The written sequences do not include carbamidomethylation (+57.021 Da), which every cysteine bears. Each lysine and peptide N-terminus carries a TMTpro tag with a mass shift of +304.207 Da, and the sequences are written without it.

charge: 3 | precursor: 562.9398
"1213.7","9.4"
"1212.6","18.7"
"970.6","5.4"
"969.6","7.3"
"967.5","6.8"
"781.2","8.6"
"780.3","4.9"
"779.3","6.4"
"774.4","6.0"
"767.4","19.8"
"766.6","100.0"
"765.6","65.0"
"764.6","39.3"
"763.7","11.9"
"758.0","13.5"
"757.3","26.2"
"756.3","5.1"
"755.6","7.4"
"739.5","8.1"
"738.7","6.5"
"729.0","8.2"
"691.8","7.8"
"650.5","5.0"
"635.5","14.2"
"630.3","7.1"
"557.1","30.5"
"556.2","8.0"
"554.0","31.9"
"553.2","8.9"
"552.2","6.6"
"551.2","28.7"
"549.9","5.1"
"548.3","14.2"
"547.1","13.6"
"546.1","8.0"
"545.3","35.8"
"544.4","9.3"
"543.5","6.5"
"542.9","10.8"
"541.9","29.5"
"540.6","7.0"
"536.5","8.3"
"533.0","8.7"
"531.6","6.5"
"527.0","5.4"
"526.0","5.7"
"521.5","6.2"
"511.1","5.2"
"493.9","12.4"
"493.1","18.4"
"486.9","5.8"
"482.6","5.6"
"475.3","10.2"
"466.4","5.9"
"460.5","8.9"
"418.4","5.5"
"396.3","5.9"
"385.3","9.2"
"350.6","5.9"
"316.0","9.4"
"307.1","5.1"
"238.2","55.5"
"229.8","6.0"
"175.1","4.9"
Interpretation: LGSSCSGSGDSGRR
Chance of being right: 0.90
Other possibilities: none close
Modified residues: only the fixed ones
Molecular formula: C58[13C]7H112N22[15N]2O26S
Monoisotopic mass: 1685.8076 Da
Precursor error: -5.9 ppm
Share of listed intensity explained: 22%
Bonds covered: 4 of 13
Taxon: Homo sapiens
Observed mass: 1685.798 Da
Order not shown by the fragments: G2-S6, G7-S11, G12-R13
Peak assignments:
"1213.7","9.4" "n/a"
"1212.6","18.7" "b10 or y12"
"970.6","5.4" "n/a"
"969.6","7.3" "n/a"
"967.5","6.8" "n/a"
"781.2","8.6" "n/a"
"780.3","4.9" "n/a"
"779.3","6.4" "n/a"
"774.4","6.0" "y8-NH3"
"767.4","19.8" "n/a"
"766.6","100.0" "n/a"
"765.6","65.0" "n/a"
"764.6","39.3" "n/a"
"763.7","11.9" "n/a"
"758.0","13.5" "n/a"
"757.3","26.2" "b13^2+"
"756.3","5.1" "n/a"
"755.6","7.4" "n/a"
"739.5","8.1" "n/a"
"738.7","6.5" "n/a"
"729.0","8.2" "n/a"
"691.8","7.8" "n/a"
"650.5","5.0" "b11^2+"
"635.5","14.2" "y13^2+"
"630.3","7.1" "y6-NH3"
"557.1","30.5" "precursor-H2O^3+"
"556.2","8.0" "n/a"
"554.0","31.9" "n/a"
"553.2","8.9" "n/a"
"552.2","6.6" "n/a"
"551.2","28.7" "n/a"
"549.9","5.1" "n/a"
"548.3","14.2" "n/a"
"547.1","13.6" "n/a"
"546.1","8.0" "n/a"
"545.3","35.8" "n/a"
"544.4","9.3" "b3-H2O"
"543.5","6.5" "n/a"
"542.9","10.8" "n/a"
"541.9","29.5" "n/a"
"540.6","7.0" "n/a"
"536.5","8.3" "n/a"
"533.0","8.7" "n/a"
"531.6","6.5" "n/a"
"527.0","5.4" "n/a"
"526.0","5.7" "n/a"
"521.5","6.2" "n/a"
"511.1","5.2" "n/a"
"493.9","12.4" "n/a"
"493.1","18.4" "n/a"
"486.9","5.8" "n/a"
"482.6","5.6" "n/a"
"475.3","10.2" "y4 or b2"
"466.4","5.9" "n/a"
"460.5","8.9" "n/a"
"418.4","5.5" "b1"
"396.3","5.9" "y8^2+"
"385.3","9.2" "n/a"
"350.6","5.9" "n/a"
"316.0","9.4" "n/a"
"307.1","5.1" "n/a"
"238.2","55.5" "y4^2+ or b2^2+"
"229.8","6.0" "n/a"
"175.1","4.9" "y1"

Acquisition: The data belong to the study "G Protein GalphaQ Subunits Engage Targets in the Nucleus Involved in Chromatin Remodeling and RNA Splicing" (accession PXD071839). Sample source (organism): Homo sapiens. Biotin labeling (500 µM, 1 h), streptavidin pulldown, on-bead trypsin digestion, TMT10plex labeling, high-pH reversed-phase fractionation into 8 fractions; nano-LC C18 on Orbitrap Fusion with multinotch SPS-MS3; Proteome Discoverer 2.4. Conditions of this sample: strain: HEK293A; material: cells; extract: streptavidin pulldown of biotinylated proteins; multiplexed conditions: Galphaq(Q209L)-TurboID, Galphaq(wild type)-TurboID, TurboID-CaaX control. Proteins were cut into peptides with trypsin. These are CID spectra acquired on Orbitrap Fusion. Expect fragment mass errors of up to 0.5 m/z.